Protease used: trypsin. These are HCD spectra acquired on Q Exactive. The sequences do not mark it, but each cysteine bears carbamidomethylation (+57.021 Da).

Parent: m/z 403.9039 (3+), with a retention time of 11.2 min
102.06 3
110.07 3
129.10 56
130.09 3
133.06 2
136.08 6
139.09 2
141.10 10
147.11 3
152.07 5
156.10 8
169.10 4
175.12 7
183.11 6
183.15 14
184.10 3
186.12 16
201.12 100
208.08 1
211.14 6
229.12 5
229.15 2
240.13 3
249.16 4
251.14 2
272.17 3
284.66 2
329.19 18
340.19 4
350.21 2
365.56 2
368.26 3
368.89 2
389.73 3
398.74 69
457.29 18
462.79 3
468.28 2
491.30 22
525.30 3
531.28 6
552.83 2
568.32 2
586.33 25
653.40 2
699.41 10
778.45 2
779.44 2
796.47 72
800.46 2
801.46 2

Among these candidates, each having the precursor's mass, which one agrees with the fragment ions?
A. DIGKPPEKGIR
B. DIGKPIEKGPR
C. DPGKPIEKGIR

Candidate B.

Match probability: 99%
Interpreted peaks:
mz,ion
175.12,y1 +R
272.17,y2 +P
329.19,y3 +G
457.29,y4 +K
229.15,y4^2+
586.33,y5 +E
699.41,y6 +I
350.21,y6^2+
796.47,y7 +P
398.74,y7^2+
462.79,y8^2+ +K
491.30,y9^2+ +G
365.56,y10^3+ +I
229.12,b2 +DI
568.32,y5-18
284.66,y5-18^2+
778.45,y7-18
779.44,y7-17
389.73,y7-18^2+
201.12,a2
183.15,int. PI-28
186.12,int. GK
211.14,int. PI
340.19,int. PIE
468.28,int. KPIE
525.30,int. PIEKG
102.06,imm E